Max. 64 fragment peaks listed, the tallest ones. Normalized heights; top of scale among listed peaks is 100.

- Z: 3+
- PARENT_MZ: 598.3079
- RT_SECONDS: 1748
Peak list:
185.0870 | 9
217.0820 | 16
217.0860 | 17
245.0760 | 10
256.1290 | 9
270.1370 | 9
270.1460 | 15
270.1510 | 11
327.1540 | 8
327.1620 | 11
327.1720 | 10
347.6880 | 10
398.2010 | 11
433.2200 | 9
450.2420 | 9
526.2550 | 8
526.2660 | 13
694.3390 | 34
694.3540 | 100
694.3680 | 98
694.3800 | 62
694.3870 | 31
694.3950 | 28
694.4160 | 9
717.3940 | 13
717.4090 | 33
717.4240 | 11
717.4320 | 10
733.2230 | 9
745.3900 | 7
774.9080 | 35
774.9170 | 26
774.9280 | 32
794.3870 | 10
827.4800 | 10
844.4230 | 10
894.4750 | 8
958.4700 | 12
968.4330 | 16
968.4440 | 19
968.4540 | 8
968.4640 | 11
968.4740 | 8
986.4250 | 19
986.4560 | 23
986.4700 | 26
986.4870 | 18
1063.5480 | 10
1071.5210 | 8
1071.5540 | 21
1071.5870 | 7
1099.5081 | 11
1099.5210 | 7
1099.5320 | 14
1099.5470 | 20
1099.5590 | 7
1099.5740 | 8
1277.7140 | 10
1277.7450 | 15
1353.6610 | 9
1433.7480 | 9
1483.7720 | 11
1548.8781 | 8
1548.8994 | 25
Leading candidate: DEDGVVRGASIPFQFR, 90%
Modified residues: none; Calculated monoisotopic mass: 1791.8904 Da; Precursor mass error: +6.4 ppm; Intensity explained: 25%; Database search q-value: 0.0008; Measured neutral mass: 1791.902 Da; Residues whose order the peaks leave open: D1-E2, G4-V5, V6-A9, P12-F13, Q14-R16
Fragment matches:
- y3, 450.24
- y5, 694.37
- y5(2+), 347.69
- y7, 894.48
- y11, 1277.71
- y13(2+), 717.41
- y14(2+), 774.92
- b2, 245.08
- b10, 986.46
- b11, 1099.53
- y3-17, 433.22
- b10-18, 968.44
- a2, 217.08

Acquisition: The sample comes from Homo sapiens. Enzyme: none (no digestion step). The mass spectrometer was TripleTOF 5600.